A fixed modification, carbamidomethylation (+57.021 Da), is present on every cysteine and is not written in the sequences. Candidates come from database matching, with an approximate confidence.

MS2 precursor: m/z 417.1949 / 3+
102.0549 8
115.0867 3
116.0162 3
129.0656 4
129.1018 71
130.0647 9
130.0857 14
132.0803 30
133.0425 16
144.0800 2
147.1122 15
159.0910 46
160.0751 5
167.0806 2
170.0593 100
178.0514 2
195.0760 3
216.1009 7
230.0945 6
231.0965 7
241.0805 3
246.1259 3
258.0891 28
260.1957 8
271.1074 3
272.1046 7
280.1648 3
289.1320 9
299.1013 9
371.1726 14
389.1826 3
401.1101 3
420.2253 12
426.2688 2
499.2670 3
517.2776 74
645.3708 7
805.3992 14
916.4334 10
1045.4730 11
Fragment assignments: 147.1122 is y1, 260.1957 is y2, 420.2253 is y3, 517.2776 is y4, 645.3708 is y5, 805.3992 is y6, 129.1018 is y1-H2O, 130.0857 is y1-NH3, 499.2670 is y4-H2O, 916.4334 is y7-H2O, 1045.4730 is y8-H2O, 371.1726 is int PCL, 102.0549 is imm(E), 133.0425 is imm(C(cam)), 159.0910 is imm(W)
Peptide call: WEECKPCLK
Confidence: 0.99
Mods: only the fixed ones; Chemical formula: C54H84N14O16S2; Calculated mass: 1248.5631 Da; Intensity explained: 56%; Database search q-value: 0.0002; Protein match: Clusterin (CLU, P10909); Protein positions: 110-118; Precursor neutral mass: 1248.563 Da

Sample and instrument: Sample origin: Homo sapiens. Conditions of this sample: material: eccrine sweat; clinical group: healthy. The sample was digested using trypsin. The peptides were measured on Q Exactive Plus. The software merged each recognised isotope cluster into one peak at charge 1.